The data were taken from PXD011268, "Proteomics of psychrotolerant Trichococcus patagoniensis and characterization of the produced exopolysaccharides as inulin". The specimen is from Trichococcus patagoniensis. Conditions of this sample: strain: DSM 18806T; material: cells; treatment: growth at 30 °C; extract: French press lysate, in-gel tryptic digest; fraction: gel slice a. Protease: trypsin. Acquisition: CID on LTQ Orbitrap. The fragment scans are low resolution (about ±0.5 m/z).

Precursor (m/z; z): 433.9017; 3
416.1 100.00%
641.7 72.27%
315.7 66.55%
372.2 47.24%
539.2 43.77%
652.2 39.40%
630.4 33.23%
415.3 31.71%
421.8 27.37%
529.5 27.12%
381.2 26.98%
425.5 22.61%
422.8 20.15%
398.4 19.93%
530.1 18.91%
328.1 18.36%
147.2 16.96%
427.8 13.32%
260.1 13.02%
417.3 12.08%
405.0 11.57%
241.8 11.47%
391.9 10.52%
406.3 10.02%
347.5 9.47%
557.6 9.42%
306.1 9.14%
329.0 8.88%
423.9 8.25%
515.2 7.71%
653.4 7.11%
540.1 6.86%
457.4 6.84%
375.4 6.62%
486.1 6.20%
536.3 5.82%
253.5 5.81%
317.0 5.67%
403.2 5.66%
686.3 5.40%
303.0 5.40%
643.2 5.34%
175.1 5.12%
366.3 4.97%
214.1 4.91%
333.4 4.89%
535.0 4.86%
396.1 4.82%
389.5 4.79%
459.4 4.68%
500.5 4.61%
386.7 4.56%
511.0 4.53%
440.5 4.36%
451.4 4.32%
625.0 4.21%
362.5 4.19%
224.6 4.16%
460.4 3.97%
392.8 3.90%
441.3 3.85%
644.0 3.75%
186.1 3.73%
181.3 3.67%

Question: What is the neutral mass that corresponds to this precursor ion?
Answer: Neutral mass = 3 × (m/z − 1.00728) = 1298.683 Da.

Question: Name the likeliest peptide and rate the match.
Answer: QLSEVLPDDKR
Probability: 0.99

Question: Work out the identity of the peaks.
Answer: 175.1: y1 | 315.7: y5²⁺ | 372.2: y6²⁺ | 421.8: y7²⁺ | 515.2: y4-H2O | 530.1: y9²⁺ | 630.4: y5

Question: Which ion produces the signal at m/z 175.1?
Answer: Ion y1 is the peak at m/z 175.1: the last residue (R), charge 1+.